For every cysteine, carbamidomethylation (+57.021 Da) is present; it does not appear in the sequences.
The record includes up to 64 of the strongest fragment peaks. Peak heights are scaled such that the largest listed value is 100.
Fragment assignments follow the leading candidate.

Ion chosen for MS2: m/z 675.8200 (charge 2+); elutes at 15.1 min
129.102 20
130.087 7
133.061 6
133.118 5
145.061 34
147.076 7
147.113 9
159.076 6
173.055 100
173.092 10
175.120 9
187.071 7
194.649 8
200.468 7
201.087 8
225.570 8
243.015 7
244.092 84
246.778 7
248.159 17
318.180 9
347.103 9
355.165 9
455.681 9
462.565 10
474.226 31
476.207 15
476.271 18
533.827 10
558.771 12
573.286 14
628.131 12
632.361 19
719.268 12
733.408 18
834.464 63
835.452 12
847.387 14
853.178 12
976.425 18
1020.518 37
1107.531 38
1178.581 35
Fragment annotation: 173.055 = b1; 244.092 = b2; 1020.518 = y10; 1178.581 = y12; 145.061 = a1; 129.102 = y1-H2O; 632.361 = y6; 733.408 = y7; 476.271 = y4; 248.159 = y2; 147.113 = y1; 187.071 = internal-GE; 130.087 = y1-NH3; 159.076 = internal-AS
Best match: [+43.0058]-EASGETTGVDITK
Match confidence: near certain, 99%
Not ruled out: none found
Error: -4.1 ppm
Explained intensity: 51%
Protein match: Zinc finger CCCH domain-containing protein 11A (ZC3H11A, O75152)
Protein's organism: Homo sapiens
Order not fixed by the main ion series: G4-T6, G8-V9, D10-I11

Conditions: Organism of origin: Homo sapiens. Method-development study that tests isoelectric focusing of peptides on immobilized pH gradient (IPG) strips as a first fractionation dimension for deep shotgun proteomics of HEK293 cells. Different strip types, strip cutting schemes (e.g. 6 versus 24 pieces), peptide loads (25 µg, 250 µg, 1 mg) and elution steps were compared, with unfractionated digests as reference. Sample conditions: run type: fraction series; strain: HEK293; material: cells; fraction: 02. The digesting enzyme was trypsin. Fragmentation was done with HCD.